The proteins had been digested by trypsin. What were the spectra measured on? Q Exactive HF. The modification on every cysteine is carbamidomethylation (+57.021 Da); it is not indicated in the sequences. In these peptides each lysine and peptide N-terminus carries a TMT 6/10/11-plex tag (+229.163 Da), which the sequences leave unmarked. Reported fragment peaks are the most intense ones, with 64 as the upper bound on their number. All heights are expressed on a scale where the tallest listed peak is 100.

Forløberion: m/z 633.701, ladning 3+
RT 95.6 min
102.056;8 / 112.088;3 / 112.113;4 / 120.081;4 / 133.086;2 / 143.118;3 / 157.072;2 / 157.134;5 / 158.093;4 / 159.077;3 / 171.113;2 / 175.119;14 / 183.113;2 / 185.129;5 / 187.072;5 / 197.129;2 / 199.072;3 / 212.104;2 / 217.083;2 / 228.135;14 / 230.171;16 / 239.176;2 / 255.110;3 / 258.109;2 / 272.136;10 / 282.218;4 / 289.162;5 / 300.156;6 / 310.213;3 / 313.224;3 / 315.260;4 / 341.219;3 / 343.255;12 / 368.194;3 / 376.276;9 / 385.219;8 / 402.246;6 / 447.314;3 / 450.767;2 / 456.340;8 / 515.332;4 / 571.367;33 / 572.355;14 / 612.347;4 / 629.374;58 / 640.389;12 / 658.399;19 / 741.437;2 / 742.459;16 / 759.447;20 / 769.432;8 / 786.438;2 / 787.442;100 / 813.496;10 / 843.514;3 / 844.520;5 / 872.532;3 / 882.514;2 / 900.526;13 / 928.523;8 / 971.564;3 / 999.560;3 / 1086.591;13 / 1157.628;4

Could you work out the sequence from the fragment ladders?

The uncharged mass of the precursor at m/z 633.701 (3+) is 1898.081 Da.

y series | from C-terminus | start H2O + H+ (19.018):
y1 175.119: +156.101 = R
y2 289.162: +114.043 = N
y3 402.246: +113.084 = L/I
y4 515.332: +113.086 = L/I
y5 572.355: +57.023 = G
y6 629.374: +57.019 = G
y7 742.459: +113.085 = L/I
y8 813.496: +71.037 = A
y9 928.523: +115.027 = D
y10 999.560: +71.037 = A
Whole peptide (MH+) minus the last y ion: 899.53 = a gap that this step does not resolve

b series, N-terminal residue first, counted from a proton (1.007):
b1 343.255: +342.248 = L/I with the terminal +229.16
b2 456.340: +113.085 = L/I
b3 571.367: +115.027 = D
b4 658.399: +87.032 = S
b5 787.442: +129.043 = E
b6 900.526: +113.084 = L/I
b7 971.564: +71.038 = A
b8 1086.591: +115.027 = D
b9 1157.628: +71.037 = A

The spectrum is assigned to LLDSELADALGGLLNR, calculated mass 1898.068 Da. The masses do not tell L from I, so that choice is not read from the ladders.

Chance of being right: 99%
Annotation: 175.119 is y1, 289.162 is y2, 402.246 is y3, 515.332 is y4, 572.355 is y5, 629.374 is y6, 742.459 is y7, 813.496 is y8, 928.523 is y9, 999.560 is y10, 343.255 is b1, 456.340 is b2, 571.367 is b3, 658.399 is b4, 787.442 is b5, 900.526 is b6, 971.564 is b7, 1086.591 is b8, 1157.628 is b9, 158.093 is y1-NH3, 272.136 is y2-NH3, 385.219 is y3-NH3, 612.347 is y6-NH3, 640.389 is b4-H2O, 769.432 is b5-H2O, 882.514 is b6-H2O, 315.260 is a1, 759.447 is a5, 872.532 is a6, 143.118 is internal LG-CO, 157.134 is internal LA-CO, 159.077 is internal AD-CO, 171.113 is internal LG, 185.129 is internal LA, 187.072 is internal AD, 199.072 is internal SE-H2O, 217.083 is internal SE, 228.135 is internal LN, 258.109 is internal ADA, 300.156 is internal LAD, 341.219 is internal LLN, 102.056 is imm(E), 112.088 is imm(R-NH3), 230.171 is tag ion